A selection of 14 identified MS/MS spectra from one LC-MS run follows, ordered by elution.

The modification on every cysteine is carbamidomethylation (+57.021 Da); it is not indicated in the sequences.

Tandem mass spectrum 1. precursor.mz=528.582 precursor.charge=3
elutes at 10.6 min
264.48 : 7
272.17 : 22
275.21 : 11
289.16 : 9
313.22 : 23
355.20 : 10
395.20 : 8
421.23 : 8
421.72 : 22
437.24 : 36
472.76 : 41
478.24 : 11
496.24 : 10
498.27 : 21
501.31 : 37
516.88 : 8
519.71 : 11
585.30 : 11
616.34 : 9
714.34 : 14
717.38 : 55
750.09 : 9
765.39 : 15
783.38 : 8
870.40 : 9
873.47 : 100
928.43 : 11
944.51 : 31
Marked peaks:
y2	272.17
b4	395.20
b5-18	478.24
b5	496.24
y4	498.27
y5	585.30
y6	714.34
b9	870.40
Top candidate: HSGLTSTGEESPEPR, probable
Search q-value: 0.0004
Protein match: SbsA Ig-like domain-containing protein (MXAN_1693, Q1DBM8)
Residues the ladder does not order: H1-L4, S6-E9, P12-E13, P14-R15
Apparently also in the isolation window: LAGVTDPEKK [z=2] - y2 275.21, y4 501.31, y6 717.38, b8 783.38, y8 873.47, y9 944.51

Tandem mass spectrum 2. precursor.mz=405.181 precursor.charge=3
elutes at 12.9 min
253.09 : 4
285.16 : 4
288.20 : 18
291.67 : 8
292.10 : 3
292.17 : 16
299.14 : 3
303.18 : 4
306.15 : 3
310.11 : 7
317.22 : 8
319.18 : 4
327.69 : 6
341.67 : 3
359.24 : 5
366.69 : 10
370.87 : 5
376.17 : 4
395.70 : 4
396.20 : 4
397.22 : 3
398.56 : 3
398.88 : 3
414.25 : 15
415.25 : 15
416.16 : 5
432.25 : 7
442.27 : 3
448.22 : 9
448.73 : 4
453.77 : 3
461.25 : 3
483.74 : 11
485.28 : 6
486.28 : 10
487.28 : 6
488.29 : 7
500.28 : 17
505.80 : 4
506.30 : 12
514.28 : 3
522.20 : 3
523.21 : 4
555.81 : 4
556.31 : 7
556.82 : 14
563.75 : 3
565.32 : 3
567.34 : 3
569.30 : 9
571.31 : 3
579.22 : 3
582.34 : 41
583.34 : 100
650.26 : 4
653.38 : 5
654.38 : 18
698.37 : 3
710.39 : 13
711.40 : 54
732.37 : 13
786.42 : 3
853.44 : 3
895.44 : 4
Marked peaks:
y5^2	285.16
y3	317.22
y6^2	366.69
y9^3	376.17
y4	432.25
y7^2	448.22
y8^2	483.74
y9^2	563.75
y5	569.30
y6	732.37
y7	895.44
Top candidate: SCAYYHDIGK, probable
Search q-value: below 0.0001
Protein match: HDIG domain protein (MXAN_4737, Q1D374)
Residues the ladder does not order: I8-K10

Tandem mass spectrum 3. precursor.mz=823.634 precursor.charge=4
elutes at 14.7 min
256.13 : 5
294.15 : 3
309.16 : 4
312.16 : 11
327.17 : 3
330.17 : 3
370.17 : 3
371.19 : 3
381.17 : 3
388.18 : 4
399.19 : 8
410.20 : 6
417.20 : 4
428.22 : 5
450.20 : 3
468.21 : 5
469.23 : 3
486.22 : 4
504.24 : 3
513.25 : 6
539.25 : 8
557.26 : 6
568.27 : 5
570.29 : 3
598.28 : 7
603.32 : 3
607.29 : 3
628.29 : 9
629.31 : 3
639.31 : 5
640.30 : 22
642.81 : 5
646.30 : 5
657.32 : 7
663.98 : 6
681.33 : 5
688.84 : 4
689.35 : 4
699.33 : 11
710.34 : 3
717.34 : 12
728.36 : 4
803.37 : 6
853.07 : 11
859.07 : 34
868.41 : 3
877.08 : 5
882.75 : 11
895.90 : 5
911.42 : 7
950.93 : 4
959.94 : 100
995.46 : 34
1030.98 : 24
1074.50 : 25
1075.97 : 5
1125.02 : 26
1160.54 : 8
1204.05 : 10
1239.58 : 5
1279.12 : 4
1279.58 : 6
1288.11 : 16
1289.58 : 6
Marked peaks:
internal PAS	256.13
b3-18	312.16
internal APAS	327.17
b3	330.17
b4-18	399.19
b4	417.20
internal PASAT	428.22
b5-18	486.22
b5	504.24
b6-18	557.26
b7-18	628.29
y18^3	640.30
b7	646.30
y19^3	663.98
y12^2	688.84
a8	689.35
b8-18	699.33
b8	717.34
y15^2	803.37
y26^3	859.07
y27^3	882.75
y17^2	911.42
y18-18^2	950.93
y18^2	959.94
y19^2	995.46
y20^2	1030.98
y21^2	1074.50
y22^2	1125.02
y23^2	1160.54
y24^2	1204.05
y25^2	1239.58
y26-17^2	1279.58
y26^2	1288.11
Top candidate: ESLSSAAAPASATSAAPSEGGDEADERREGVTSK, probable
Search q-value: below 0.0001
Protein match: MaoC domain protein (MXAN_4672, Q1D3D5)
Residues the ladder does not order: E1-L3, S18-E19, G20-D22, E23-K34

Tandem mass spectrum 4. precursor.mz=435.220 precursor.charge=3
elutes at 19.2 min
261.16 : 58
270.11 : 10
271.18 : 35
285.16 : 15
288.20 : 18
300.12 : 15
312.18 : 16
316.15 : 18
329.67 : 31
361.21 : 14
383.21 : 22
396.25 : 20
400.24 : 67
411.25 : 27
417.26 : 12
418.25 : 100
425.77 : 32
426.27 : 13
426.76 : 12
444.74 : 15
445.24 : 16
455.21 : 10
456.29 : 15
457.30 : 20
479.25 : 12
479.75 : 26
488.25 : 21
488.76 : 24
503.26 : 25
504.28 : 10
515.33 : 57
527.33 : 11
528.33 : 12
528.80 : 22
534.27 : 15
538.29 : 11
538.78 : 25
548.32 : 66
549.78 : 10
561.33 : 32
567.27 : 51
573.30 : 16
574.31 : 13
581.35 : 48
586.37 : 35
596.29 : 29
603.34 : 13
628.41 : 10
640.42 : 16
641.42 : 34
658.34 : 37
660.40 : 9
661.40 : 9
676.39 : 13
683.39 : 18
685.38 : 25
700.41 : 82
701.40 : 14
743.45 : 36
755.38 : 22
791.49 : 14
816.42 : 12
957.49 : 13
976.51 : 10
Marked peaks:
y2-17	271.18
y2	288.20
y4	548.32
y9^2	567.27
y5	685.38
y6	816.42
Top candidate: GISTEMHPYLR, probable
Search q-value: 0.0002
Protein match: Uncharacterized protein (MXAN_1170, Q1DD43)
Residues the ladder does not order: G1-I2, S3-E5, P8-Y9, L10-R11

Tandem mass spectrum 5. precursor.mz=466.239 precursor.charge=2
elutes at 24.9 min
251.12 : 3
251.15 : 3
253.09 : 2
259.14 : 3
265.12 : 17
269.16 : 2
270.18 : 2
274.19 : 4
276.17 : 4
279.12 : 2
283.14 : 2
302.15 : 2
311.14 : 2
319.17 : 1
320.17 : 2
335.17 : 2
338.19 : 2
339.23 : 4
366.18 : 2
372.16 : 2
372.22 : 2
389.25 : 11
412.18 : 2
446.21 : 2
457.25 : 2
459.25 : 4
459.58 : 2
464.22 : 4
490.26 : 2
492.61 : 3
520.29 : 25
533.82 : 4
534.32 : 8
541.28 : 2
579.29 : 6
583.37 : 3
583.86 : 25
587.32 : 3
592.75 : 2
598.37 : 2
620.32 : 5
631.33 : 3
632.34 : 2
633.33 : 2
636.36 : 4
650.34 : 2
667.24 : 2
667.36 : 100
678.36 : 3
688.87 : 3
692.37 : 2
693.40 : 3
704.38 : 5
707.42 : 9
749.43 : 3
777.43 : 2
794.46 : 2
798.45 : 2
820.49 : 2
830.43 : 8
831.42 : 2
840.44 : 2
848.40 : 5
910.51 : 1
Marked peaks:
internal FM-28	251.12
y2-17	259.14
b2	265.12
y2	276.17
internal FM	279.12
internal YF-28	283.14
internal YF	311.14
y3-17	372.22
y3	389.25
b3	412.18
y4	520.29
y5-17	650.34
y5	667.36
y6	830.43
Top candidate: TYFMLTR, secure
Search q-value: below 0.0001
Protein match: histidine kinase (MXAN_2785, Q1D8M1)
Residues the ladder does not order: T6-R7

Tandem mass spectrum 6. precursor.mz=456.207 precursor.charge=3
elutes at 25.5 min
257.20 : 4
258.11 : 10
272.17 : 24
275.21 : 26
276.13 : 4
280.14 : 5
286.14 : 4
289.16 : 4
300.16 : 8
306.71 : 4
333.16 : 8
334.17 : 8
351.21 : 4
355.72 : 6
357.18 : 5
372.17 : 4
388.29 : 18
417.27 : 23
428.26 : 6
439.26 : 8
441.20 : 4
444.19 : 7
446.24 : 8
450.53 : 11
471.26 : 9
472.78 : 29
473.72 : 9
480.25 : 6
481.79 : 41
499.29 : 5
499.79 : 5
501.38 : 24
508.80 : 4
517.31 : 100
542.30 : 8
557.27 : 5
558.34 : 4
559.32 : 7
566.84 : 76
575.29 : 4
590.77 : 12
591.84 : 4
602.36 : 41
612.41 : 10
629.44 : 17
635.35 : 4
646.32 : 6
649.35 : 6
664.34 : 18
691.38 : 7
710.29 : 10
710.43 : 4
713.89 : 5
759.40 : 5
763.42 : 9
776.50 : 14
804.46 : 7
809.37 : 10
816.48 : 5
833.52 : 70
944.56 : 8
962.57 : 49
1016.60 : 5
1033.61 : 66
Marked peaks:
y3-17	334.17
y3	351.21
b7^2	444.19
prec-17^3	450.53
y8^2	473.72
y4	480.25
y10^2	590.77
y6	710.29
y7	809.37
Top candidate: WSFHVDDEGFK, probable
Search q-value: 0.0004
Protein match: Uncharacterized protein (MXAN_3457, Q1D6R9)
Residues the ladder does not order: S2-F3, G9-K11
Apparently also in the isolation window: YAVAEGFQLLKK [z=3] - y2 275.21, y3 388.29, y4 501.38, y5 629.44, y6 776.50, y7 833.52, y8 962.57, y9 1033.61

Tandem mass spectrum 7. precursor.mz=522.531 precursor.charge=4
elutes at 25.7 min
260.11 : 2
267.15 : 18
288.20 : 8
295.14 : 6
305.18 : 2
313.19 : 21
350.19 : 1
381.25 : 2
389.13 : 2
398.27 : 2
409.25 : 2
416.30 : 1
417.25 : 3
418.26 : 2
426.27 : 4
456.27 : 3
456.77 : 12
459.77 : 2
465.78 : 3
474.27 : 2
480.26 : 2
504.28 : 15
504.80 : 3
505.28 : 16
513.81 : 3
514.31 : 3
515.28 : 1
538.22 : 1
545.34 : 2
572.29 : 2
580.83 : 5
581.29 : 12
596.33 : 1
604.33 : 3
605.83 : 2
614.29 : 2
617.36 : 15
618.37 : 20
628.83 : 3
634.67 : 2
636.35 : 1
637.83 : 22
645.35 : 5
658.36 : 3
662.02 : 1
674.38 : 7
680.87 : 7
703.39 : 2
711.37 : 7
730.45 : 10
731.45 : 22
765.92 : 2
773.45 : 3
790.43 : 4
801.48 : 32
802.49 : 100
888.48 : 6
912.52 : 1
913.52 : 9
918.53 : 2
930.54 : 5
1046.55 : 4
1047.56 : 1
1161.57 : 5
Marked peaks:
y3	305.18
y4	418.26
y9^2	459.77
y10-18^2	515.28
y11^2	580.83
y17^3	596.33
y6	604.33
b6	614.29
y18^3	634.67
y12-18^2	636.35
y12^2	645.35
y19^3	658.36
y13^2	680.87
y7	703.39
y15^2	765.92
y8	790.43
y9	918.53
y10	1047.56
Top candidate: NADKQGLAELEKSVGELGTK, probable
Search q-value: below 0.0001
Protein match: Dihydrolipoyllysine-residue succinyltransferase component of 2-oxoglutarate dehydrogenase complex (sucB, Q1CZK2)
Residues the ladder does not order: K4-Q5, G15-E16, G18-K20
Apparently also in the isolation window: LQALISEIR [z=2] - y2 288.20, b3 313.19, y3 417.25, b4 426.27, y4 504.28, y5 617.36, y6 730.45, y7 801.48

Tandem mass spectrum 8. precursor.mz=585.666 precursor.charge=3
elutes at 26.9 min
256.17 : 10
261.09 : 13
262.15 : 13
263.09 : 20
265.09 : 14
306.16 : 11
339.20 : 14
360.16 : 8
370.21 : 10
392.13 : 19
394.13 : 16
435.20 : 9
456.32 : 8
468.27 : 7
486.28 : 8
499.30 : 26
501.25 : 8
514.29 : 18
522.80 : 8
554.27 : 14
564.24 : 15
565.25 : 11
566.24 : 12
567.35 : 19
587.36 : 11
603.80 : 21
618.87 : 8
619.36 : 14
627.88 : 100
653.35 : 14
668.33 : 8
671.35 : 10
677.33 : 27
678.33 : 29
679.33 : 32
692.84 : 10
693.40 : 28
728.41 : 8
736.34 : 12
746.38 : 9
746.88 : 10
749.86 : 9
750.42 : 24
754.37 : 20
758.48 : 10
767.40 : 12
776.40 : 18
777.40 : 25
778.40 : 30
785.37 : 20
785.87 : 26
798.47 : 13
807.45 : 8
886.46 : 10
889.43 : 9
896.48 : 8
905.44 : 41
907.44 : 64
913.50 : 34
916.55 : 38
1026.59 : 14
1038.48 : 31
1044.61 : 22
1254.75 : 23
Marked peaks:
b3	256.17
internal PIQ	339.20
b4	370.21
b5	501.25
y10-17^2	514.29
y10^2	522.80
y12-18^2	618.87
y12-17^2	619.36
y12^2	627.88
y13^2	693.40
y14^2	750.42
y7	758.48
b9	896.48
y9	916.55
y10-18	1026.59
y10	1044.61
y12	1254.75
Top candidate: AAINMPIQGTAADLIKK, probable
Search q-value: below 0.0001
Protein match: DNA polymerase I (polA, Q1D7R1)
Residues the ladder does not order: A1-I3, P6-I7, A11-K17
Apparently also in the isolation window: MMEVLEEMR [z=2] - b2 263.09, y2 306.16, b3 392.13, y3 435.20, y5 677.33, y6 776.40, y7 905.44

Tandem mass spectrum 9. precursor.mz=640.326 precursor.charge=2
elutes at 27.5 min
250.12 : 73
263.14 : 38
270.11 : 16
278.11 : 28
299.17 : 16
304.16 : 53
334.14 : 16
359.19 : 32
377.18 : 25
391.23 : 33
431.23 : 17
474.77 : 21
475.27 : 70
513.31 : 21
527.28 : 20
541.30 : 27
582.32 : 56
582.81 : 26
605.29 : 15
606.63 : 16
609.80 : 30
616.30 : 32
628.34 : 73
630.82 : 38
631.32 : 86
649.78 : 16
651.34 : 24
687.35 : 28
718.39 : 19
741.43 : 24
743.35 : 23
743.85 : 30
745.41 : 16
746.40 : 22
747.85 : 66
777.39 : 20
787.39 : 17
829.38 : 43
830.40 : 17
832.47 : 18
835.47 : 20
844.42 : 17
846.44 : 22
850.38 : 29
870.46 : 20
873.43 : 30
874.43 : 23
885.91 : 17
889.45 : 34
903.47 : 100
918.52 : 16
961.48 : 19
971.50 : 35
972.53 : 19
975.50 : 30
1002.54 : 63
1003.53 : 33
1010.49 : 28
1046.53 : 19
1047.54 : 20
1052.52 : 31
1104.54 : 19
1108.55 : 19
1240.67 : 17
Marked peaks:
a2	250.12
b2	278.11
b3	377.18
prec-18^2	631.32
y6	718.39
y7	846.44
y8	903.47
y9	1002.54
Top candidate: NYVGQMEALVR, probable
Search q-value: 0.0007
Protein match: Methyltransferase (MXAN_4597, Q1D3K8)
Residues the ladder does not order: N1-Y2, M6-R11

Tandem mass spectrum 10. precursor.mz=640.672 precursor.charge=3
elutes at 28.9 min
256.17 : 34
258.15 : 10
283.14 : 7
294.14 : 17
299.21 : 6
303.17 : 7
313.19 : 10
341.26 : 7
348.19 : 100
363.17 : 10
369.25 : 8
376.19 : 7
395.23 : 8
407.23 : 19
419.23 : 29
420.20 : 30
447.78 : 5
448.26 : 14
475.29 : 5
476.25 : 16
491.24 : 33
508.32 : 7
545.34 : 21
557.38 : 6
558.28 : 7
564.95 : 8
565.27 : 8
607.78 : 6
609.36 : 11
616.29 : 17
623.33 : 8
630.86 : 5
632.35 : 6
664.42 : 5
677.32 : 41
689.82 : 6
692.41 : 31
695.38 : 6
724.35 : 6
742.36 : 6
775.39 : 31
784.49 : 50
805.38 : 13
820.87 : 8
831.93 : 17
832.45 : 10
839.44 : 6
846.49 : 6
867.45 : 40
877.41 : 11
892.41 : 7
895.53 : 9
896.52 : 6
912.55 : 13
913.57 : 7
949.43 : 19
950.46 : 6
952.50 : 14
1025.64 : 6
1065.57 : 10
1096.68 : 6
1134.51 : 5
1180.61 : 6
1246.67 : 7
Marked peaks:
b3	258.15
y5	557.38
b11-17^2	616.29
y11^2	630.86
y12^2	695.38
y13^2	775.39
y14^2	831.93
y15^2	867.45
Top candidate: SVAICETFRPSDLGLVR, probable
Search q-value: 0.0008
Protein match: FAD-binding domain protein (MXAN_4302, Q1D4E6)
Residues the ladder does not order: S1-V2, T7-D12, L13-R17

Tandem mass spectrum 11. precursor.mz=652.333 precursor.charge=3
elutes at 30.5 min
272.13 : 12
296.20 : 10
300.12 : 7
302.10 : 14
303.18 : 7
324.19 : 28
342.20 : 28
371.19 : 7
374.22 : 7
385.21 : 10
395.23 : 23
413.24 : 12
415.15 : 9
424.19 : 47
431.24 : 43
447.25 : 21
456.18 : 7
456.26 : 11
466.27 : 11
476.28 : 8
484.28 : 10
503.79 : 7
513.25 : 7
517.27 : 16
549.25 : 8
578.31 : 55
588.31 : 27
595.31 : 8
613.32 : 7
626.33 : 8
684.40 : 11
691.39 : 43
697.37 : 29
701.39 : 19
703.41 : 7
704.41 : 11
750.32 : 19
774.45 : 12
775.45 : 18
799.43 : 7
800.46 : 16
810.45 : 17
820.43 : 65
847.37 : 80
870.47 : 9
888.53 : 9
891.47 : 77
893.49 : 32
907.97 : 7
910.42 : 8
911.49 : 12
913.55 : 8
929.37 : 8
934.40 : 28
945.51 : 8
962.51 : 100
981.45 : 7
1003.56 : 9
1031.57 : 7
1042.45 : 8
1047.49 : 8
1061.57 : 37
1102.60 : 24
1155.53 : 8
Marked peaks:
b8-18^2	456.18
y5	517.27
y6	588.31
y7	701.39
y8	800.46
y9	913.55
b8	929.37
b9	1042.45
b10	1155.53
Top candidate: MHMNADQTLLVLASASPR, probable
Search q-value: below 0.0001
Residues the ladder does not order: M1-T8, S14-R18
Apparently also in the isolation window: ELVAAELFGAQR [z=2] - y2 303.18, b3 342.20, y3 374.22, y4 431.24, b5 484.28, y5 578.31, b6 613.32, y6 691.39, y7 820.43, y8 891.47, y9 962.51, y10 1061.57

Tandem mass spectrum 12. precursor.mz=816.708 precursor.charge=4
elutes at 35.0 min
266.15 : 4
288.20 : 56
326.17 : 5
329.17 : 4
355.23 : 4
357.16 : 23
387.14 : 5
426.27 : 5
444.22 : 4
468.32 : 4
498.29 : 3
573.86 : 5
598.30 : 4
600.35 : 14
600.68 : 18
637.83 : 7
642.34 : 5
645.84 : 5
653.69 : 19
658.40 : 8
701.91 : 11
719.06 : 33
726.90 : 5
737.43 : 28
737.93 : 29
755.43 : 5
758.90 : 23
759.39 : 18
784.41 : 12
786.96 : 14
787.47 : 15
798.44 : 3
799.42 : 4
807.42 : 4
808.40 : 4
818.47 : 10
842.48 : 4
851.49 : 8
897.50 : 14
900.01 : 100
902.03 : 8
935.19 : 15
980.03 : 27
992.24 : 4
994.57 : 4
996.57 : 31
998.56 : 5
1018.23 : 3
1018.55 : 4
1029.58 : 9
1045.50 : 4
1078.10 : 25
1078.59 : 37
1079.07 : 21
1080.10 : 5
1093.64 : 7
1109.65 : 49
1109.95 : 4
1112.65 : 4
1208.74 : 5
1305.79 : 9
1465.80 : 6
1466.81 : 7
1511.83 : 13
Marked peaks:
y2	288.20
internal PEV	326.17
b4	355.23
internal PVC	357.16
internal CPE	387.14
b5	468.32
y17^3	600.35
y17^3 M+1	600.68
y18^3	653.69
y12^2	658.40
y13^2	701.91
y20^3	719.06
y14^2	737.43
y14^2 M+1	737.93
y15^2	786.96
y15^2 M+1	787.47
y16-18^2	842.48
y16^2	851.49
b9	897.50
y17^2	900.01
y18^2	980.03
b10	996.57
y19^2	1029.58
y20^2	1078.10
b11	1109.65
b13	1305.79
b14	1465.80
b14 M+1	1466.81
Top candidate: VLAALADKDVIPVCPEVASGLPVPRPPVDLR, probable
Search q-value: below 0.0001
Protein match: Uncharacterized protein (MXAN_2699, Q1D8V7)
Residues the ladder does not order: V1-A4, A6-D9, G20-D29, L30-R31

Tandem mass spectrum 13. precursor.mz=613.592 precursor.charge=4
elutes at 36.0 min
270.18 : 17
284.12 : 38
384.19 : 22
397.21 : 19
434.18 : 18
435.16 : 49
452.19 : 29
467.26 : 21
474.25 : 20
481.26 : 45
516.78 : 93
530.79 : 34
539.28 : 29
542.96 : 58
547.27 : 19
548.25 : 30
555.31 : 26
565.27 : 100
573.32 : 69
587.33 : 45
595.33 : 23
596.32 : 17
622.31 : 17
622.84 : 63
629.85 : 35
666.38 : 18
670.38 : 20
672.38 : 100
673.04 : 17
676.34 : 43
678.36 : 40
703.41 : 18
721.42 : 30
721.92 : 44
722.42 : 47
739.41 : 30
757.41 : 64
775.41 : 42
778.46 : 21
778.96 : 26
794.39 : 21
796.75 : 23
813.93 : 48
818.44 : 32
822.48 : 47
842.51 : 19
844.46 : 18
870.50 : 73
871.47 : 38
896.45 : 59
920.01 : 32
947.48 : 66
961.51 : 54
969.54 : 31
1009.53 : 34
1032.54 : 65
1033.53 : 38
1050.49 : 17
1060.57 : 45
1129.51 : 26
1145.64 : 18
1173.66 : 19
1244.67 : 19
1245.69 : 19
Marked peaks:
internal VVA	270.18
internal PGE	284.12
internal PSAQ	384.19
b4-17	397.21
b5-18	467.26
y8^2	474.25
y9^2	530.79
y10^2	587.33
b6-18	595.33
y11^2	622.84
y12^2	672.38
y6	703.41
y13^2	721.92
y13^2 M+1	722.42
y14^2	778.46
y14^2 M+1	778.96
y7	818.44
b9	896.45
y17^2	920.01
y8	947.48
b10	1009.53
y9	1060.57
y10	1173.66
y11	1244.67
Top candidate: KTPSAQPGEIVVALIEDEATVKR, secure
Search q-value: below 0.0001
Protein match: LexA repressor (lexA, Q1D406)
Residues the ladder does not order: K1-Q6, P7-E9, E18-R23
Apparently also in the isolation window: QHDALLGAEDPKLSEMALLASVVHTYQK [z=5] - b4 452.19, y4 539.28, b5 565.27, y5 676.34, b6 678.36, y6 775.41, y8 961.51, b10 1050.49

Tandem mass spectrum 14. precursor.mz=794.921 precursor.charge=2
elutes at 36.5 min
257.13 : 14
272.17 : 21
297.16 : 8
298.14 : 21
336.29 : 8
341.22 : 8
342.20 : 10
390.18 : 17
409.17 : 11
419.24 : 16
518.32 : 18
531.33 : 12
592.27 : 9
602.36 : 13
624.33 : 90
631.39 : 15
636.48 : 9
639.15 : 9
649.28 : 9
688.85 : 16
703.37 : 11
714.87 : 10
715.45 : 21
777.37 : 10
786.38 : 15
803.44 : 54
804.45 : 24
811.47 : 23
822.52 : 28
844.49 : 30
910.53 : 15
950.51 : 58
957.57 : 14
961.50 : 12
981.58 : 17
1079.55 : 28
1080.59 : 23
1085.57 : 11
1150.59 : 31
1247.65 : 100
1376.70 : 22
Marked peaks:
internal EPA	298.14
b3	342.20
y3	419.24
y4	518.32
y11^2	624.33
y5	631.39
y12^2	688.85
y7	803.44
y8	950.51
y9	1079.55
y10	1150.59
y11	1247.65
y12	1376.70
Top candidate: LVEPAEFGDIVLMR, secure
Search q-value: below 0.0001
Protein match: Efflux transporter, HAE1 family, inner membrane component (MXAN_5032, Q1D2D6)
Residues the ladder does not order: L1-V2, G8-D9, L12-R14
Apparently also in the isolation window: RVLIVDDVASSGDTLELATALAR [z=3] - y5 531.33, y6 602.36, y7 715.45, b7 811.47, y8 844.49, b8 910.53, y9 957.57

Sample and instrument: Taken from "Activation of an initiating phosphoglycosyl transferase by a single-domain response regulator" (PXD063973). The sample was taken from Myxococcus xanthus DK 1622. The study asks how the phosphorylated single-domain response regulator EpsW activates exopolysaccharide biosynthesis in Myxococcus xanthus. It compares whole-cell proteomes of an epsW deletion mutant and wild type, and uses MiniTurbo proximity labelling (mTurbo-EpsW versus an sfGFP-mTurbo control) in wild type, difE and difD difG mutant backgrounds to find EpsW interaction partners. Conditions of this sample: strain: DK1622 background; material: cells. Peptides were generated by digestion with trypsin. Instrument: Orbitrap Exploris 480; fragmentation: HCD.